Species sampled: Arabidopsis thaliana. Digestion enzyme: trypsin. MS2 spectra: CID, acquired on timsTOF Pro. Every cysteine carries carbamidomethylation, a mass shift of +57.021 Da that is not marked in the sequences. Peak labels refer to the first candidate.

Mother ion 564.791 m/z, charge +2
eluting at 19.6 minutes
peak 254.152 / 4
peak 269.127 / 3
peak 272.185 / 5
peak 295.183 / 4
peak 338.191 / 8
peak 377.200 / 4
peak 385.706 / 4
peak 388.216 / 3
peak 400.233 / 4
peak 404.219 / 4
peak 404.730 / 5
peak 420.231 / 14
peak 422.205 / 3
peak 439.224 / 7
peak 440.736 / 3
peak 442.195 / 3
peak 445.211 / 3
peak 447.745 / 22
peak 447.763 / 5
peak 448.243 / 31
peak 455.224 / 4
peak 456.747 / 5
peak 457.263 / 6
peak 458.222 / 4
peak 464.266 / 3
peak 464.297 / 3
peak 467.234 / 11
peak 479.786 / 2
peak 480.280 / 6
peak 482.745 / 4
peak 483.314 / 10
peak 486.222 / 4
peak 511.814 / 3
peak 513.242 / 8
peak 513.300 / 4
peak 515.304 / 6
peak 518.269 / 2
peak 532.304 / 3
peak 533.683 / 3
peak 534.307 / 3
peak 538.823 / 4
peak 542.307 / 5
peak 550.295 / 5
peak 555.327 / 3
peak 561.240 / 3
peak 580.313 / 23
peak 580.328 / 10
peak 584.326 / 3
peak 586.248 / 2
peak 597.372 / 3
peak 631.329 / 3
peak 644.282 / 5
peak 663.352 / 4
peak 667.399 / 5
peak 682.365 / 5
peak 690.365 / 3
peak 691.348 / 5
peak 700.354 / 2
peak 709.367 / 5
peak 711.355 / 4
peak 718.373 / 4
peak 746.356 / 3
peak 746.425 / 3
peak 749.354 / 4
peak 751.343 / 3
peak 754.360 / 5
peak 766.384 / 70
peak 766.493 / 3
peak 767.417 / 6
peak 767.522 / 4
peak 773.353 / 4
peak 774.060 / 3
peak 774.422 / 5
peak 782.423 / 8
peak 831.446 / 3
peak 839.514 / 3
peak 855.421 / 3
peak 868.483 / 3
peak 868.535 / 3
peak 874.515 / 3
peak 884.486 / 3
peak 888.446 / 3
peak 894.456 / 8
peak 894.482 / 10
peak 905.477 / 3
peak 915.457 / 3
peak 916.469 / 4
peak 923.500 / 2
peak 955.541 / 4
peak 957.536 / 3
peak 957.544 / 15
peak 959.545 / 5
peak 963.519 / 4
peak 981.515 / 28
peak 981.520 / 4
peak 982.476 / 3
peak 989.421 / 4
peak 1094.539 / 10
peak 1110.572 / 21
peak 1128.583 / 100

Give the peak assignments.
y2 = 338.191, y3 = 467.234, y4 = 580.313, y5 = 709.367, y6 = 766.384, y7 = 894.482, y7++ = 447.745, y8 = 981.515, b4 = 420.231, y5-H2O = 691.348, y6-NH3 = 749.354, y8-NH3++ = 482.745, parent = 1128.583

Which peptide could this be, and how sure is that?
FSKGELEYR
ID confidence: almost certain, 99%

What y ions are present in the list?
y2, y3, y4, y5, y6, y7 and y8.

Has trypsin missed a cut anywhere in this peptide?
1 missed, following K3.